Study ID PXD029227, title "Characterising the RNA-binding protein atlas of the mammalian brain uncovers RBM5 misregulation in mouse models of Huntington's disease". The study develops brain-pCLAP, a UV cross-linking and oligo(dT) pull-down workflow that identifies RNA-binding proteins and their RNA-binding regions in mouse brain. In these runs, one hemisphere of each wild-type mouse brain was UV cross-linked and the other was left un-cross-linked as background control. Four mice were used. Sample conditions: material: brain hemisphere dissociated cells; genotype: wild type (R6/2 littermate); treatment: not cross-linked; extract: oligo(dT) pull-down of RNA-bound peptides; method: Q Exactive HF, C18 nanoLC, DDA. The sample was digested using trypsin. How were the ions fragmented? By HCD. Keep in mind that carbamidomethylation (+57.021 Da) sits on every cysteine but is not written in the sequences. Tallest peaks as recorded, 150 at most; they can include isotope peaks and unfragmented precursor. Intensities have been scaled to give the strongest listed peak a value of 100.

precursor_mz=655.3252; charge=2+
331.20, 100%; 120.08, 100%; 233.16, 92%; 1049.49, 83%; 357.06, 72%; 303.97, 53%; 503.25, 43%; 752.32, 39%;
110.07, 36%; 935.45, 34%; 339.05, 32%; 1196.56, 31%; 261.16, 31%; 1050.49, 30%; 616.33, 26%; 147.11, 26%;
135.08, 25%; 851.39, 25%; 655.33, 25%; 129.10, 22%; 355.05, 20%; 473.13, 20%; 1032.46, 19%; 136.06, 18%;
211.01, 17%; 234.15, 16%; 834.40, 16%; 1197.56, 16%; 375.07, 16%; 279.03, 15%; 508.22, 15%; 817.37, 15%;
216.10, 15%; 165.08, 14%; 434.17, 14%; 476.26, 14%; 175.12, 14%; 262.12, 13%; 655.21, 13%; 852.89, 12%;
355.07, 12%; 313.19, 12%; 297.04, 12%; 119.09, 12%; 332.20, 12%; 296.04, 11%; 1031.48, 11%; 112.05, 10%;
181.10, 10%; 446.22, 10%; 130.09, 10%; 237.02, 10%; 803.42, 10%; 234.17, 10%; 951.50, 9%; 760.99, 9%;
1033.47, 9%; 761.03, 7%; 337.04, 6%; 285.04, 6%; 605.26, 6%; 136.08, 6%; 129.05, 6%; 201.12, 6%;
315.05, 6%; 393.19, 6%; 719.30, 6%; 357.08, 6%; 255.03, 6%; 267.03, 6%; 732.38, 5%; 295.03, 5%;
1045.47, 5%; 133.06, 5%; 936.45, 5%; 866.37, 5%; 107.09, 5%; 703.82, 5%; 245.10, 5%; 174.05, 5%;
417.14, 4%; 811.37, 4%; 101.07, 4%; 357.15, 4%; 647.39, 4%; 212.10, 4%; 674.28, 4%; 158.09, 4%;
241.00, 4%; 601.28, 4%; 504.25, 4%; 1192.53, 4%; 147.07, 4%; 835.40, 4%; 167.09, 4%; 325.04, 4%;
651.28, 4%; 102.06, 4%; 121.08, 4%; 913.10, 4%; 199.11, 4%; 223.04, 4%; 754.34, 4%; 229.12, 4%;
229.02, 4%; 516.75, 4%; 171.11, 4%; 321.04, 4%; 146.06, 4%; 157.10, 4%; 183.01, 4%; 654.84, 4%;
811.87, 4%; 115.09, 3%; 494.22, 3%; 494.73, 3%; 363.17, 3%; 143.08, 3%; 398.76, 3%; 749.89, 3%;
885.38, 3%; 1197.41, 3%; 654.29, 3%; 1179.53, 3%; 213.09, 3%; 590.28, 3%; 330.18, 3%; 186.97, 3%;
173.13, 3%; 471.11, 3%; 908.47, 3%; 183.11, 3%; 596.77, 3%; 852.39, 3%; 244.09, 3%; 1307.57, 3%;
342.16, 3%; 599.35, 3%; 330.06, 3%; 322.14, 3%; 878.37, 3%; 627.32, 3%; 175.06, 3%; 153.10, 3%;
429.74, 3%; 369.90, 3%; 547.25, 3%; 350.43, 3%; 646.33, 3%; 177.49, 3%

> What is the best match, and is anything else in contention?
{"IFNTW(+31.99)LGDPSK": 0.90}

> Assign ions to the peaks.
y1	147.11
y2	234.15
y3	331.20
y4	446.22
y5	503.25
y6	616.33
y7	834.40
y8	935.45
y9	1049.49
y10	1196.56
b2	261.16
b4	476.26
y1-18	129.10
y1-17	130.09
y3-18	313.19
y7-17	817.37
y9-18	1031.48
y9-17	1032.46
y10-17	1179.53
y10-17^2	590.28
a2	233.16
internal LG	171.11
internal DP	213.09
internal NT	216.10
internal FN	262.12
internal FNT	363.17
internal NTW(+31.99)	434.17
internal NTW(+31.99)L	547.25
immonium F	120.08
immonium F M+1	121.08
a2 M+1	234.17
y3 M+1	332.20
y5 M+1	504.25
y7 M+1	835.40
y8 M+1	936.45
y9-17 M+1	1033.47
y9 M+1	1050.49
y10 M+1	1197.56

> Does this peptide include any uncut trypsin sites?
Missed sites: 0.

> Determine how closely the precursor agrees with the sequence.
Theory gives m/z 655.3248; the error is then +0.6 ppm.